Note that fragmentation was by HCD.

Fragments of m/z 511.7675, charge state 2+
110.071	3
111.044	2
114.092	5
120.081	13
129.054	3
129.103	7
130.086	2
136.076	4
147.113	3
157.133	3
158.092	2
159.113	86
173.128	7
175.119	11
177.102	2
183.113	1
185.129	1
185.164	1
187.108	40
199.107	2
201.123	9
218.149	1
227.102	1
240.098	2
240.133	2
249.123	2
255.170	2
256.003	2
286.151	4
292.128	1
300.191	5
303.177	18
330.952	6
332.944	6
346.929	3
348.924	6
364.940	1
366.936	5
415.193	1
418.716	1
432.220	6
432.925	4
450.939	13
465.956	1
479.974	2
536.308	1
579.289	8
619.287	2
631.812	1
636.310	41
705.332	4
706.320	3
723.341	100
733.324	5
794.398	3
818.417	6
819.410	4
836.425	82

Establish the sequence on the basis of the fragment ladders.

The precursor ion at m/z 511.7675 carries charge 2+, so its neutral mass is 1021.520 Da.

y ions: C-terminus first, starting mass water plus a proton (19.018):
y1 175.119: +156.101 = R
y2 303.177: +128.058 = Q
y3 432.220: +129.043 = E
y4 579.289: +147.069 = F
y5 636.310: +57.021 = G
y6 723.341: +87.031 = S
y7 836.425: +113.084 = L/I
From the last y ion up to MH+: 186.10 = a gap that may be S + V (this step gives no order)

With a proton (1.007) as the starting point, the b ladder from the N-terminus reads:
b2 187.108: +186.101 = a gap that may be S + V (this step gives no order)
b3 300.191: +113.083 = L/I

Result: {186.101}LSGFEQR, incomplete where a mass is shown. Mass does not tell L from I, so L stands for either.

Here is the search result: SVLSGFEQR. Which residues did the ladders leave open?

The gap of 186.101 is SV, calculated 186.100.
Calculated mass 1021.519 Da; observed 1021.520 Da.

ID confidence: firm, 99%
Explained peaks: 120.081: Imm-F, 158.092: y1-NH3, 159.113: a2, 173.128: int LS-CO, 175.119: y1, 183.113: int LS-H2O, 187.108: b2, 201.123: int LS, 286.151: y2-NH3, 292.128: int SGF, 300.191: b3, 303.177: y2, 415.193: y3-NH3, 418.716: y7^2, 432.220: y3, 579.289: y4, 619.287: y5-NH3, 636.310: y5, 705.332: y6-H2O, 706.320: y6-NH3, 723.341: y6, 818.417: y7-H2O, 836.425: y7